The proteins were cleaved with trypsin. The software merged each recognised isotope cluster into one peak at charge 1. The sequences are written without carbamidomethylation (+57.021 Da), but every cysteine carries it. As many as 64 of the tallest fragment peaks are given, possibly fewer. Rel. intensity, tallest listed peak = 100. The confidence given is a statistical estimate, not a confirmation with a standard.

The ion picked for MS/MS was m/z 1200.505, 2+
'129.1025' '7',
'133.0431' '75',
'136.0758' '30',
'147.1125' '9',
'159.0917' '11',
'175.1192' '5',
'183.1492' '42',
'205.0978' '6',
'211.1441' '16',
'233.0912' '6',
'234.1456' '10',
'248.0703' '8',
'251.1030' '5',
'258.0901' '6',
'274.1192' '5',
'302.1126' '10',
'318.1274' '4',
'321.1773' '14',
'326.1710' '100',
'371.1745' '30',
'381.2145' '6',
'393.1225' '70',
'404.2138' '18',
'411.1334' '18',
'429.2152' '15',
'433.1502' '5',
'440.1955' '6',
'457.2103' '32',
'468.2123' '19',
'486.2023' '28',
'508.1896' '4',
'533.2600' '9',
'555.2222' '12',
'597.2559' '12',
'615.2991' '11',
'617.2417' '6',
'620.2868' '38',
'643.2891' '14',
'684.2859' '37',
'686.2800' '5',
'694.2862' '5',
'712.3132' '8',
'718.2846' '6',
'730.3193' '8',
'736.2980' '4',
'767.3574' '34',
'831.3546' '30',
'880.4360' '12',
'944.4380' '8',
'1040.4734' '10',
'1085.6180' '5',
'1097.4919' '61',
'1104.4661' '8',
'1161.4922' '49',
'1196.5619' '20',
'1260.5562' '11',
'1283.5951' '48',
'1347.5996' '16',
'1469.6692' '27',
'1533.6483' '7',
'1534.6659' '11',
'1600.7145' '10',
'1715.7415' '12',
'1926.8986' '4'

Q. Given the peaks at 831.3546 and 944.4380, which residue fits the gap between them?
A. The spacing comes out at 113.0834. That corresponds to leucine or isoleucine (L/I), residue mass 113.0841.

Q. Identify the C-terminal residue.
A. K = lysine.

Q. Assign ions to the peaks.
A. 147.1125 [y1]; 234.1456 [y2]; 321.1773 [y3]; 468.2123 [y4]; 597.2559 [y5]; 684.2859 [y6]; 831.3546 [y7]; 944.4380 [y8]; 1104.4661 [y9]; 1161.4922 [y10]; 1260.5562 [y11]; 1347.5996 [y12]; 251.1030 [b2]; 411.1334 [b3]; 508.1896 [b4]; 736.2980 [b6]; 129.1025 [y1-H2O]; 404.2138 [y4-CH4SO]; 533.2600 [y5-CH4SO]; 620.2868 [y6-CH4SO]; 767.3574 [y7-CH4SO]; 880.4360 [y8-CH4SO]; 1040.4734 [y9-CH4SO]; 1097.4919 [y10-CH4SO]; 1196.5619 [y11-CH4SO]; 1283.5951 [y12-CH4SO]; 1469.6692 [y13-CH4SO]; 1600.7145 [y14-CH4SO]; 1715.7415 [y15-CH4SO]; 233.0912 [b2-H2O]; 393.1225 [b3-H2O]; 718.2846 [b6-H2O]; 326.1710 [int(PID)]; 371.1745 [int(CPI)]; 457.2103 [int(PIDM)]; 486.2023 [int(CPID)]; 643.2891 [int(PIDMW)]; 730.3193 [int(PIDMWS)]; 133.0431 [immonium C(cam)]; 136.0758 [immonium Y]; 159.0917 [immonium W]

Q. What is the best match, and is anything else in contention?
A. YSCPIDMWSVGCIFSEM[+15.9949]SSK
Reliability: almost certain

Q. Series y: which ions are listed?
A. y1, y2, y3, y4, y5, y6, y7, y8, y9, y10, y11 and y12.

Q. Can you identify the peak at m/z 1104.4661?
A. The peak at m/z 1104.4661 is assigned to y9, which represents the last 9 residues (CIFSEMSSK), charge 1+.

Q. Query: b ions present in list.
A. b2, b3, b4 and b6.